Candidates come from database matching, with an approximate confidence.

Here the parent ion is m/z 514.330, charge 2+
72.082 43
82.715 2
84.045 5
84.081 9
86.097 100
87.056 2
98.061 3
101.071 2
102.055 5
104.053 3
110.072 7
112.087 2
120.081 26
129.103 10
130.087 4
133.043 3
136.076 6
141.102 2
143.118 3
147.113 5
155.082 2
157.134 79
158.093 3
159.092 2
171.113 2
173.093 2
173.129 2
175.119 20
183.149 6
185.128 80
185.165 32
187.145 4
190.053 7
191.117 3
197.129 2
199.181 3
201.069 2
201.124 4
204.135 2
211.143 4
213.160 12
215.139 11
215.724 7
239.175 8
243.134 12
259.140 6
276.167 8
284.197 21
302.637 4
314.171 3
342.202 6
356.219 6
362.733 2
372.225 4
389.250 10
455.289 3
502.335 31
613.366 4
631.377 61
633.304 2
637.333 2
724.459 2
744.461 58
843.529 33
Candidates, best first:
#1 ALVIEIITR (secure)
Mods: none
Chemical formula: C47H86N12O13
Bond coverage: 7 of 8
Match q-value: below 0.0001
Taxon: Echinococcus multilocularis
Measured neutral mass: 1026.645 Da
Stretches of unproven order: A1-L2
Labelled peaks:
imm. V 72.082
imm. E-H2O 84.045
imm. L/I 86.097
imm. E 102.055
imm. R-NH3 112.087
a2 157.134
y1-NH3 158.093
y1 175.119
b2 185.128
int. LV-CO 185.165
int. IT-CO 187.145
int. IT-H2O 197.129
int. LV 213.160
int. IT 215.139
int. IE 243.134
y2-NH3 259.140
y2 276.167
b3 284.197
int. VIE 342.202
int. IEI 356.219
y3-NH3 372.225
y3 389.250
int. LVIE 455.289
y4 502.335
y5-H2O 613.366
y5 631.377
y6 744.461
y7 843.529

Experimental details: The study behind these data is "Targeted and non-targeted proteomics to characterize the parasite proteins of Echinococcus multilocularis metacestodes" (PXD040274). The origin of the sample is Echinococcus multilocularis. Conditions of this sample: material: metacestode vesicle tissue; method: nanoLC C18, Q Exactive, data-dependent label-free. Protein digestion was performed with trypsin. The technique used to fragment the peptides was HCD.